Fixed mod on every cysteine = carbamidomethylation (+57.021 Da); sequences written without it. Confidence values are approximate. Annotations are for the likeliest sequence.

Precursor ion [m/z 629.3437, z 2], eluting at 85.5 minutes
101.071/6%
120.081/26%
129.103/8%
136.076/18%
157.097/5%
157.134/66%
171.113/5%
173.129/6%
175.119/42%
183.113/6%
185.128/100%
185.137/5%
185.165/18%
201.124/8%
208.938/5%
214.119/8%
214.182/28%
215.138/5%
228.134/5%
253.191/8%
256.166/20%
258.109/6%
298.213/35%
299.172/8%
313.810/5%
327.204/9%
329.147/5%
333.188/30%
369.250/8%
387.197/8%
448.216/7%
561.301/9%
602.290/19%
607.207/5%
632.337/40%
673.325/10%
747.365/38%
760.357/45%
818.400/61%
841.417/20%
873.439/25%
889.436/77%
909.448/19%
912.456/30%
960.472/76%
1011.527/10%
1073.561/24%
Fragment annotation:
175.119: y1
333.188: y3
448.216: y4
561.301: y5
632.337: y6
747.365: y7
818.400: y8
889.436: y9
960.472: y10
1073.561: y11
185.128: b2
298.213: b3
369.250: b4
157.134: a2
214.119: AAA internal
256.166: LAA internal
258.109: AAD internal
327.204: LAAA internal
329.147: AAAD internal
Suggested sequence: ALLAAADALDASR - 0.99
Mods: none
Molecular formula: C53H92N16O19
Calculated mass: 1256.6725 Da
Precursor mass error: +0.3 ppm
Explained intensity: 64%
Bonds covered: 10 of 12
Order taken from the database: A1-L2, A11-S12

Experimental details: Digestion enzyme: trypsin. Instrument | Q Exactive HF.